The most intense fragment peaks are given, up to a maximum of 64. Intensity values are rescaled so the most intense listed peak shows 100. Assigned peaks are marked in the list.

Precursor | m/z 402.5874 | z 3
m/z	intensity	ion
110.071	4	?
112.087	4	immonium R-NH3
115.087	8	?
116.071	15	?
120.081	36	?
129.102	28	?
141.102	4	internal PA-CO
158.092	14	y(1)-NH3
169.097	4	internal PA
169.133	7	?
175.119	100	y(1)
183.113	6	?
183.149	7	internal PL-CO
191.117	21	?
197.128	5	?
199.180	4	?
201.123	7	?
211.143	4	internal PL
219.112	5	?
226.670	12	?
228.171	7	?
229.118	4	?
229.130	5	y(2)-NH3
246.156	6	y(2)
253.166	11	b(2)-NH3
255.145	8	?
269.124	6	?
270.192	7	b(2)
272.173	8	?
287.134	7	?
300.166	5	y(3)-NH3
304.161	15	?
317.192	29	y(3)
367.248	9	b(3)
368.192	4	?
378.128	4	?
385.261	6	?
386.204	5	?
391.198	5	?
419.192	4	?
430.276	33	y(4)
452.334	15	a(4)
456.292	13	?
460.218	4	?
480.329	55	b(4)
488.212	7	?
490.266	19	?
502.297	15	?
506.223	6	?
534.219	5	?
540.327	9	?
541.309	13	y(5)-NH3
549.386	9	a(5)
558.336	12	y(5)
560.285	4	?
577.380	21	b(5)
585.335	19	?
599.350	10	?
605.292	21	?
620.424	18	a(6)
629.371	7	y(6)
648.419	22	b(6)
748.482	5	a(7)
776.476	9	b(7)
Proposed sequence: LRPLPAQLAAR
Posterior probability: 99%
Mods: none
Monoisotopic mass: 1204.7404 Da
Error: -0.0 ppm
Share of listed intensity explained: 54%
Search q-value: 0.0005
Precursor neutral mass: 1204.740 Da
Order taken from the database: L1-R2

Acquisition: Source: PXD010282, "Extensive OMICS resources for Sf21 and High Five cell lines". The study's record names Spodoptera frugiperda and Trichoplusia ni. Experimental condition: strain: Sf21; material: cells; extract: tryptic peptides, high pH reversed-phase prefractionated; method: MaxQuant Andromeda peak list, HCD FTMS. The peptides come from proteins digested with trypsin. Fragment m/z values are singly charged equivalents where a charge could be assigned, and as recorded otherwise.